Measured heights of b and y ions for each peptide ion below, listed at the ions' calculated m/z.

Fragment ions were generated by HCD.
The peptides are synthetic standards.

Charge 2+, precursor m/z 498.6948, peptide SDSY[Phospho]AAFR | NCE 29
<mz>175.119</mz><i>18</i>[y1] <mz>203.066</mz><i>39</i>[b2] <mz>290.098</mz><i>6</i>[b3] <mz>322.187</mz><i>23</i>[y2] <mz>393.224</mz><i>33</i>[y3] <mz>397.665</mz><i>49</i>[y6^2+] <mz>455.179</mz><i>9</i>[y7^2+] <mz>464.262</mz><i>76</i>[y4]
<mz>707.291</mz><i>45</i>[y5] <mz>794.323</mz><i>100</i>[y6] <mz>909.350</mz><i>9</i>[y7]

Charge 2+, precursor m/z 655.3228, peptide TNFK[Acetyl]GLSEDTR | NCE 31
<mz>175.119</mz><i>3</i>[y1] <mz>216.098</mz><i>36</i>[b2] <mz>276.167</mz><i>41</i>[y2] <mz>363.166</mz><i>12</i>[b3] <mz>391.194</mz><i>5</i>[y3] <mz>474.243</mz><i>5</i>[y8^2+] <mz>520.236</mz><i>5</i>[y4] <mz>533.272</mz><i>3</i>[b4]
<mz>547.777</mz><i>8</i>[y9^2+] <mz>590.293</mz><i>2</i>[b5] <mz>607.268</mz><i>25</i>[y5] <mz>703.377</mz><i>1</i>[b6] <mz>720.352</mz><i>12</i>[y6] <mz>777.374</mz><i>100</i>[y7] <mz>947.479</mz><i>35</i>[y8] <mz>1094.548</mz><i>23</i>[y9]

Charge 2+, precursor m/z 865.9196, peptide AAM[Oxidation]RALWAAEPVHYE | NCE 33
<mz>143.081</mz><i>3</i>[b2] <mz>148.060</mz><i>4</i>[y1] <mz>311.124</mz><i>20</i>[y2] <mz>408.713</mz><i>4</i>[b7^2+] <mz>444.231</mz><i>9</i>[b8^2+] <mz>446.218</mz><i>3</i>[b4] <mz>448.183</mz><i>100</i>[y3] <mz>479.750</mz><i>9</i>[b9^2+]
<mz>544.271</mz><i>8</i>[b10^2+] <mz>547.251</mz><i>5</i>[y4] <mz>592.798</mz><i>10</i>[b11^2+] <mz>630.339</mz><i>6</i>[b6] <mz>643.314</mz><i>2</i>[y11^2+] <mz>644.304</mz><i>40</i>[y5] <mz>710.861</mz><i>35</i>[b13^2+] <mz>773.346</mz><i>5</i>[y6]
<mz>792.393</mz><i>11</i>[b14^2+] <mz>816.419</mz><i>11</i>[b7] <mz>844.384</mz><i>6</i>[y7] <mz>887.456</mz><i>14</i>[b8] <mz>915.421</mz><i>4</i>[y8] <mz>958.493</mz><i>14</i>[b9] <mz>1087.535</mz><i>59</i>[b10] <mz>1101.500</mz><i>6</i>[y9]
<mz>1184.588</mz><i>3</i>[b11] <mz>1214.584</mz><i>3</i>[y10] <mz>1283.656</mz><i>62</i>[b12] <mz>1285.621</mz><i>3</i>[y11] <mz>1420.715</mz><i>3</i>[b13]

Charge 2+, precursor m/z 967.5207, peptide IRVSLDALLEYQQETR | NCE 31
<mz>175.119</mz><i>12</i>[y1] <mz>276.167</mz><i>38</i>[y2] <mz>684.404</mz><i>100</i>[b6] <mz>824.390</mz><i>25</i>[y6] <mz>1110.652</mz><i>25</i>[b10] <mz>1250.638</mz><i>62</i>[y10]

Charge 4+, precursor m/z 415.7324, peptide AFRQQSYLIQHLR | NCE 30
<mz>175.119</mz><i>21</i>[y1] <mz>213.135</mz><i>7</i>[y3^2+] <mz>219.113</mz><i>2</i>[b2] <mz>252.140</mz><i>3</i>[b4^2+] <mz>288.203</mz><i>19</i>[y2] <mz>333.706</mz><i>19</i>[y5^2+] <mz>375.214</mz><i>10</i>[b3] <mz>390.248</mz><i>22</i>[y6^2+]
<mz>425.262</mz><i>54</i>[y3] <mz>471.780</mz><i>8</i>[y7^2+] <mz>481.272</mz><i>8</i>[y11^3+] <mz>503.272</mz><i>10</i>[b4] <mz>515.296</mz><i>9</i>[y8^2+] <mz>530.295</mz><i>9</i>[y12^3+] <mz>553.320</mz><i>100</i>[y4] <mz>631.331</mz><i>6</i>[b5]
<mz>666.405</mz><i>71</i>[y5] <mz>718.363</mz><i>2</i>[b6] <mz>779.489</mz><i>33</i>[y6]

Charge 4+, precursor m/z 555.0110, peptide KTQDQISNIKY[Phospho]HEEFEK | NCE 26
<mz>147.113</mz><i>21</i>[y1] <mz>230.150</mz><i>3</i>[b2] <mz>301.151</mz><i>6</i>[b5^2+] <mz>401.209</mz><i>6</i>[b7^2+] <mz>434.864</mz><i>4</i>[y9^3+] <mz>472.878</mz><i>3</i>[y10^3+] <mz>473.235</mz><i>13</i>[b4] <mz>501.889</mz><i>16</i>[y11^3+]
<mz>512.912</mz><i>5</i>[b12^3+] <mz>552.266</mz><i>5</i>[y4] <mz>555.926</mz><i>4</i>[b13^3+] <mz>595.250</mz><i>19</i>[y8^2+] <mz>598.940</mz><i>3</i>[b14^3+] <mz>601.294</mz><i>41</i>[b5] <mz>647.963</mz><i>5</i>[b15^3+] <mz>651.792</mz><i>23</i>[y9^2+]
<mz>663.298</mz><i>15</i>[y15^3+] <mz>681.309</mz><i>6</i>[y5] <mz>690.977</mz><i>29</i>[b16^3+] <mz>696.981</mz><i>66</i>[y16^3+] <mz>708.813</mz><i>41</i>[y10^2+] <mz>714.378</mz><i>13</i>[b6] <mz>752.329</mz><i>100</i>[y11^2+] <mz>808.871</mz><i>23</i>[y12^2+]
<mz>930.414</mz><i>18</i>[y14^2+]

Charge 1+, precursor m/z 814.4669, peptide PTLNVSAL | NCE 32
<mz>199.108</mz><i>24</i>[b2] <mz>203.139</mz><i>2</i>[y2] <mz>290.171</mz><i>4</i>[y3] <mz>312.192</mz><i>20</i>[b3] <mz>426.235</mz><i>100</i>[b4] <mz>525.303</mz><i>47</i>[b5] <mz>612.335</mz><i>13</i>[b6] <mz>683.372</mz><i>10</i>[b7]

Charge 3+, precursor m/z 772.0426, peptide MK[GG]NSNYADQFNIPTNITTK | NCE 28
<mz>147.113</mz><i>3</i>[y1] <mz>248.160</mz><i>1</i>[y2] <mz>349.208</mz><i>7</i>[y3] <mz>374.186</mz><i>5</i>[b2] <mz>387.721</mz><i>14</i>[y7^2+] <mz>426.687</mz><i>2</i>[b6^2+] <mz>444.263</mz><i>1</i>[y8^2+] <mz>462.206</mz><i>3</i>[b7^2+]
<mz>462.292</mz><i>2</i>[y4] <mz>488.229</mz><i>2</i>[b3] <mz>519.719</mz><i>4</i>[b8^2+] <mz>576.335</mz><i>3</i>[y5] <mz>583.748</mz><i>5</i>[b9^2+] <mz>657.283</mz><i>7</i>[b10^2+] <mz>677.383</mz><i>5</i>[y6] <mz>689.304</mz><i>9</i>[b5]
<mz>696.362</mz><i>4</i>[y12^2+] <mz>714.304</mz><i>5</i>[b11^2+] <mz>770.846</mz><i>6</i>[b12^2+] <mz>774.436</mz><i>100</i>[y7] <mz>852.367</mz><i>10</i>[b6] <mz>887.520</mz><i>11</i>[y8] <mz>923.404</mz><i>8</i>[b7] <mz>1001.563</mz><i>19</i>[y9]
<mz>1033.984</mz><i>2</i>[b17^2+] <mz>1038.431</mz><i>5</i>[b8] <mz>1148.631</mz><i>6</i>[y10] <mz>1166.490</mz><i>8</i>[b9] <mz>1313.558</mz><i>2</i>[b10] <mz>1427.601</mz><i>3</i>[b11] <mz>1540.685</mz><i>2</i>[b12]

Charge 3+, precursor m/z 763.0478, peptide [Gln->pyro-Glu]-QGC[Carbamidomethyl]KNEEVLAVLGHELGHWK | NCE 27
<mz>147.113</mz><i>27</i>[y1] <mz>329.091</mz><i>14</i>[b3] <mz>333.192</mz><i>65</i>[y2] <mz>415.161</mz><i>9</i>[b7^2+] <mz>453.733</mz><i>49</i>[y7^2+] <mz>457.186</mz><i>11</i>[b4] <mz>464.695</mz><i>26</i>[b8^2+] <mz>470.251</mz><i>10</i>[y3]
<mz>482.243</mz><i>47</i>[y8^2+] <mz>521.237</mz><i>55</i>[b9^2+] <mz>527.273</mz><i>25</i>[y4] <mz>538.785</mz><i>39</i>[y9^2+] <mz>556.756</mz><i>71</i>[b10^2+] <mz>571.229</mz><i>13</i>[b5] <mz>588.320</mz><i>23</i>[y10^2+] <mz>606.290</mz><i>20</i>[b11^2+]
<mz>623.838</mz><i>21</i>[y11^2+] <mz>640.357</mz><i>24</i>[y5] <mz>662.832</mz><i>3</i>[b12^2+] <mz>680.380</mz><i>15</i>[y12^2+] <mz>700.272</mz><i>9</i>[b6] <mz>729.914</mz><i>9</i>[y13^2+] <mz>759.872</mz><i>16</i>[b14^2+] <mz>769.399</mz><i>28</i>[y6]
<mz>794.436</mz><i>11</i>[y14^2+] <mz>824.393</mz><i>24</i>[b15^2+] <mz>829.315</mz><i>23</i>[b7] <mz>858.957</mz><i>17</i>[y15^2+] <mz>880.935</mz><i>14</i>[b16^2+] <mz>906.458</mz><i>32</i>[y7] <mz>909.446</mz><i>11</i>[b17^2+] <mz>915.979</mz><i>38</i>[y16^2+]
<mz>928.383</mz><i>54</i>[b8] <mz>963.480</mz><i>100</i>[y8] <mz>977.976</mz><i>63</i>[b18^2+] <mz>980.026</mz><i>7</i>[y17^2+] <mz>1041.467</mz><i>20</i>[b9] <mz>1071.015</mz><i>10</i>[b19^2+] <mz>1076.564</mz><i>51</i>[y9] <mz>1112.504</mz><i>38</i>[b10]
<mz>1175.632</mz><i>18</i>[y10] <mz>1211.573</mz><i>22</i>[b11] <mz>1246.669</mz><i>13</i>[y11] <mz>1324.657</mz><i>4</i>[b12] <mz>1381.678</mz><i>6</i>[b13]

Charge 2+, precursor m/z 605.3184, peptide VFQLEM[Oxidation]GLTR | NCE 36
<mz>175.119</mz><i>45</i>[y1] <mz>247.144</mz><i>51</i>[b2] <mz>276.167</mz><i>35</i>[y2] <mz>375.203</mz><i>40</i>[b3] <mz>389.251</mz><i>9</i>[y3] <mz>446.272</mz><i>62</i>[y4] <mz>593.308</mz><i>43</i>[y5] <mz>722.350</mz><i>77</i>[y6]
<mz>835.434</mz><i>100</i>[y7] <mz>963.493</mz><i>51</i>[y8] <mz>1110.561</mz><i>12</i>[y9]

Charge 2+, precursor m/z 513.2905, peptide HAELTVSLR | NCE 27
<mz>175.119</mz><i>9</i>[y1] <mz>209.103</mz><i>93</i>[b2] <mz>338.146</mz><i>15</i>[b3] <mz>375.235</mz><i>5</i>[y3] <mz>451.230</mz><i>10</i>[b4] <mz>474.303</mz><i>6</i>[y4] <mz>552.278</mz><i>3</i>[b5] <mz>575.351</mz><i>23</i>[y5]
<mz>651.346</mz><i>2</i>[b6] <mz>688.435</mz><i>29</i>[y6] <mz>738.378</mz><i>2</i>[b7] <mz>817.478</mz><i>100</i>[y7] <mz>888.515</mz><i>78</i>[y8]

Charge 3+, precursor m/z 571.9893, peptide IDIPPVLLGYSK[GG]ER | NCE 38
<mz>175.119</mz><i>29</i>[y1] <mz>229.118</mz><i>63</i>[b2] <mz>304.162</mz><i>4</i>[y2] <mz>342.202</mz><i>11</i>[b3] <mz>546.299</mz><i>10</i>[y3] <mz>633.331</mz><i>31</i>[y4] <mz>635.376</mz><i>20</i>[b6] <mz>638.356</mz><i>8</i>[y10^2+]
<mz>686.883</mz><i>81</i>[y11^2+] <mz>748.460</mz><i>7</i>[b7] <mz>796.395</mz><i>20</i>[y5] <mz>853.416</mz><i>100</i>[y6] <mz>966.500</mz><i>54</i>[y7] <mz>1079.584</mz><i>34</i>[y8] <mz>1178.653</mz><i>13</i>[y9] <mz>1275.706</mz><i>28</i>[y10]

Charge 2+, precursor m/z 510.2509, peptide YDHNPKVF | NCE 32
<mz>166.086</mz><i>100</i>[y1] <mz>265.155</mz><i>19</i>[y2] <mz>371.206</mz><i>15</i>[y6^2+] <mz>378.177</mz><i>27</i>[b6^2+] <mz>416.156</mz><i>22</i>[b3] <mz>427.711</mz><i>27</i>[b7^2+] <mz>490.302</mz><i>14</i>[y4] <mz>530.199</mz><i>33</i>[b4]
<mz>604.345</mz><i>17</i>[y5] <mz>627.252</mz><i>6</i>[b5] <mz>755.347</mz><i>10</i>[b6]